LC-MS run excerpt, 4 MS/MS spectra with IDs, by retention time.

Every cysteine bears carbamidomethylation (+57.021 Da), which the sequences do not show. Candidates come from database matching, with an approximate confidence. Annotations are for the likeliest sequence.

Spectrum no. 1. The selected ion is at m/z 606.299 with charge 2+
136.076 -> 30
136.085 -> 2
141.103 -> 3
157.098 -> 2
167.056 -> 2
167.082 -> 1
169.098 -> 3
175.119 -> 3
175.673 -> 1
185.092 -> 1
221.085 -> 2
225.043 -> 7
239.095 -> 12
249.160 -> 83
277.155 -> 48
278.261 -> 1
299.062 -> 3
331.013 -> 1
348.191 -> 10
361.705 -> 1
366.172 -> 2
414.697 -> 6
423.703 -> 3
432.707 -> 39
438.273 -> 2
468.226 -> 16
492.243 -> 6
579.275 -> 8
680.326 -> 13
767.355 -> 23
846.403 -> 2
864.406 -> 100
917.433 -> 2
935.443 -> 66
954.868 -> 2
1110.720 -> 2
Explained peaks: 136.076 is imm Y, 141.103 is AP-CO internal, 157.098 is PS-CO internal, 167.082 is PS-H2O internal, 169.098 is AP internal, 175.119 is y1, 185.092 is PS internal, 249.160 is a2, 277.155 is b2, 348.191 is b3, 423.703 is y8-H2O 2+, 432.707 is y8 2+, 468.226 is y9 2+, 492.243 is y4, 579.275 is y5, 680.326 is y6, 767.355 is y7, 846.403 is y8-H2O, 864.406 is y8, 917.433 is y9-H2O, 935.443 is y9
Plausible peptides: {"YIAPSTSSTER": 0.99}
Bond coverage: 7 of 10

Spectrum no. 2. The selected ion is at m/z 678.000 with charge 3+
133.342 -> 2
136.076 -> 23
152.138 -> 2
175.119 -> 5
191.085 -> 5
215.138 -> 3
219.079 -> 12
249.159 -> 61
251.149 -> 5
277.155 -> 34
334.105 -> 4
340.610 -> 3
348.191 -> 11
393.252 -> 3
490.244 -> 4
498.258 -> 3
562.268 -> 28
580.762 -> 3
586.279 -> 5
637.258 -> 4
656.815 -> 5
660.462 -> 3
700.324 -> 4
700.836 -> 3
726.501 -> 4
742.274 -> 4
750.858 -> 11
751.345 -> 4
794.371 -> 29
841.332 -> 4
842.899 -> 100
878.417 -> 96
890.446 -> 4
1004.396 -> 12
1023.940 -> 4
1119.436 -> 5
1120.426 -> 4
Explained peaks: 136.076 is imm Y, 175.119 is y1, 249.159 is a2, 277.155 is b2, 348.191 is b3, 498.258 is y9 2+, 562.268 is y16 3+, 656.815 is y12 2+, 750.858 is y14 2+, 794.371 is y15 2+, 842.899 is y16 2+, 878.417 is y17 2+
Plausible peptides: {"YIAPSTSSTERPSPNGPDR": 0.90}
Bond coverage: 7 of 18

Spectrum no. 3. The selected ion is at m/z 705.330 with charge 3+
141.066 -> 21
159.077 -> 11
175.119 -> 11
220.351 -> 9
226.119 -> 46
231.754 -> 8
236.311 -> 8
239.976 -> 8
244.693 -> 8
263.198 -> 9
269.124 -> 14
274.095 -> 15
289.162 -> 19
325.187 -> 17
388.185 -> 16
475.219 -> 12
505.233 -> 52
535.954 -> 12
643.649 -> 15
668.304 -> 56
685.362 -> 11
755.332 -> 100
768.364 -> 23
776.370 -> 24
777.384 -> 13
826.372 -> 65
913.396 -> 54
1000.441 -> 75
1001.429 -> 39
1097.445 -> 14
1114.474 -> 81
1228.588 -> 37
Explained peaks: 141.066 is b2-H2O, 159.077 is b2, 175.119 is y1, 226.119 is PQ internal, 269.124 is b3-H2O, 289.162 is y2, 325.187 is PQV internal, 388.185 is b4, 475.219 is b5, 505.233 is y4, 668.304 is y5, 755.332 is y6, 776.370 is y14 2+, 826.372 is y7, 913.396 is y8, 1000.441 is y9, 1097.445 is y10-NH3, 1114.474 is y10
Plausible peptides: {"GTQTSSPQVLNSSASYSENR isolated at M+1": 0.90}
Bond coverage: 13 of 19

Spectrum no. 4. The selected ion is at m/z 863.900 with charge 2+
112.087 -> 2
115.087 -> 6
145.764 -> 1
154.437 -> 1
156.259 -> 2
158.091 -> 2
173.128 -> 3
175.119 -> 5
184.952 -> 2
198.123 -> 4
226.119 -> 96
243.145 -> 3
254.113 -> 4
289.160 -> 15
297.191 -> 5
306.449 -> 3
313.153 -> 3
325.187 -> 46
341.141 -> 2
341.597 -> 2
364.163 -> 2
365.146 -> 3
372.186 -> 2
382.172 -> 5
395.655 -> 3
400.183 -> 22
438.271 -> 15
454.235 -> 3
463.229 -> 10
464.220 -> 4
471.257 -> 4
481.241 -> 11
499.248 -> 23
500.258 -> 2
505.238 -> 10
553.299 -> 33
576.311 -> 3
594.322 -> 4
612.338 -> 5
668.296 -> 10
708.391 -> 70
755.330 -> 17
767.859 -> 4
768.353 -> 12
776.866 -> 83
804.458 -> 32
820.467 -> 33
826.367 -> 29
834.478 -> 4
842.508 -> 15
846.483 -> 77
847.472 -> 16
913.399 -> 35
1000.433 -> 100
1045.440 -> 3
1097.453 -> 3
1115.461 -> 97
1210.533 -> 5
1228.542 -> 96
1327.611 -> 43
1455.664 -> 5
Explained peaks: 112.087 is imm R-NH3, 158.091 is y1-NH3, 175.119 is y1, 198.123 is PQ-CO internal, 226.119 is PQ internal, 254.113 is b3-H2O, 289.160 is y2, 313.153 is SPQ internal, 325.187 is PQV internal, 372.186 is a4, 382.172 is b4-H2O, 400.183 is b4, 438.271 is PQVL internal, 471.257 is a5, 481.241 is b5-H2O, 499.248 is b5, 505.238 is y4, 553.299 is PQVLN(deam) internal, 594.322 is b6-H2O, 612.338 is b6, 668.296 is y5, 755.330 is y6, 767.859 is y14-H2O 2+, 768.353 is y14-NH3 2+, 776.866 is y14 2+, 826.367 is y7, 913.399 is y8, 1000.433 is y9, 1097.453 is y10-H2O, 1115.461 is y10, 1210.533 is y11-H2O, 1228.542 is y11, 1327.611 is y12, 1455.664 is y13
Plausible peptides: {"SSPQVLN(deam)SSASYSENR": 0.99}
Bond coverage: 13 of 15

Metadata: The sample was taken from Homo sapiens. The fragments were produced by HCD.